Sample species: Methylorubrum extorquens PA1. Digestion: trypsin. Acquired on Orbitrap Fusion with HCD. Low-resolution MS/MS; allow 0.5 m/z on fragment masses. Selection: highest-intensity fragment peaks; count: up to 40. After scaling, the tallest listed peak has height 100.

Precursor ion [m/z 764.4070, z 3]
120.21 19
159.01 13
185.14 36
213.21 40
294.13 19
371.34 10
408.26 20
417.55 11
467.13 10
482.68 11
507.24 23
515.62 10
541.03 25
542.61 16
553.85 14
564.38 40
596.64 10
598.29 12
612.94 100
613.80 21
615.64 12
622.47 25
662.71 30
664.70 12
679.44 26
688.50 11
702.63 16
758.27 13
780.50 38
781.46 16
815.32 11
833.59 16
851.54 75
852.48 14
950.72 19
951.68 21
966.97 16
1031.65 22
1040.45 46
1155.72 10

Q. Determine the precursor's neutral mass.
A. 2290.199 Da, the result of (m/z minus 1.00728) times 3.

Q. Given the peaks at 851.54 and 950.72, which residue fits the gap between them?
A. Gap 99.18: valine (V), residue mass 99.07.

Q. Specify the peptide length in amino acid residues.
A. 22 amino acid residues.

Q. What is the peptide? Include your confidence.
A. VLFEGRPLDGASVVATDGVNFK
Assignment confidence: very strong, 99%

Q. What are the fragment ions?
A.
mz,ion
294.13,y2
408.26,y3
507.24,y4
564.38,y5
679.44,y6
780.50,y7
851.54,y8
950.72,y9
966.97,y19++
1040.45,y20++
213.21,b2
1155.72,b11
833.59,y8-H2O
612.94,b12-H2O++
185.14,a2
120.21,imm(F)
852.48,y8 isotope